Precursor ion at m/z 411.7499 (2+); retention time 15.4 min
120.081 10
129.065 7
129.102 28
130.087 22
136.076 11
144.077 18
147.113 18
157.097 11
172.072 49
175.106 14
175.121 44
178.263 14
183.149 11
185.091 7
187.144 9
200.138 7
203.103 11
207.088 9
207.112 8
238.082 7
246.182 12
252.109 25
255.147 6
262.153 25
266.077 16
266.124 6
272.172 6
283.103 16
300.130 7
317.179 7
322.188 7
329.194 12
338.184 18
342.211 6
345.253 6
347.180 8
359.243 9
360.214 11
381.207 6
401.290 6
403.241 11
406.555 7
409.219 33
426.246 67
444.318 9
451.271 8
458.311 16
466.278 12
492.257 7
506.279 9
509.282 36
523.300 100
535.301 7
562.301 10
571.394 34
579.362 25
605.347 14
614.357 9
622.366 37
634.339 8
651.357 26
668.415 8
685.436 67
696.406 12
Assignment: HNIVALR
Match confidence: very strong, 99%
Other possibilities: none in contention
PTMs: none | Elemental formula: C36H63N13O9 | Explained intensity: 21% | Backbone bonds with an ion: 6 of 6 | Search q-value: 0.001 | Source protein: T-complex protein 1 subunit zeta-2 (Cct6b, Q61390) | Measured neutral mass: 821.485 Da
What each peak is:
120.081 10 unknown
129.065 7 unknown
129.102 28 unknown
130.087 22 unknown
136.076 11 unknown
144.077 18 unknown
147.113 18 unknown
157.097 11 unknown
172.072 49 unknown
175.106 14 unknown
175.121 44 y_1
178.263 14 unknown
183.149 11 unknown
185.091 7 unknown
187.144 9 unknown
200.138 7 unknown
203.103 11 unknown
207.088 9 unknown
207.112 8 unknown
238.082 7 unknown
246.182 12 unknown
252.109 25 b_2
255.147 6 unknown
262.153 25 unknown
266.077 16 unknown
266.124 6 unknown
272.172 6 unknown
283.103 16 unknown
300.130 7 unknown
317.179 7 unknown
322.188 7 unknown
329.194 12 unknown
338.184 18 unknown
342.211 6 y_3-NH3
345.253 6 unknown
347.180 8 b_3-H2O
359.243 9 y_3
360.214 11 unknown
381.207 6 unknown
401.290 6 unknown
403.241 11 precursor-NH3^2+
406.555 7 unknown
409.219 33 unknown
426.246 67 unknown
444.318 9 unknown
451.271 8 unknown
458.311 16 y_4
466.278 12 unknown
492.257 7 unknown
506.279 9 unknown
509.282 36 unknown
523.300 100 unknown
535.301 7 b_5
562.301 10 unknown
571.394 34 y_5
579.362 25 unknown
605.347 14 unknown
614.357 9 unknown
622.366 37 unknown
634.339 8 unknown
651.357 26 unknown
668.415 8 y_6-NH3
685.436 67 y_6
696.406 12 unknown

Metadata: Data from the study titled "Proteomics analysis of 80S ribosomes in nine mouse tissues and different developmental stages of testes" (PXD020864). Taxon: Mus musculus. Conditions of this sample: material: testis; time: adult; extract: 80S ribosome (monosome) proteins. Digest: trypsin. Which instrument and fragmentation? Orbitrap Fusion Lumos and HCD.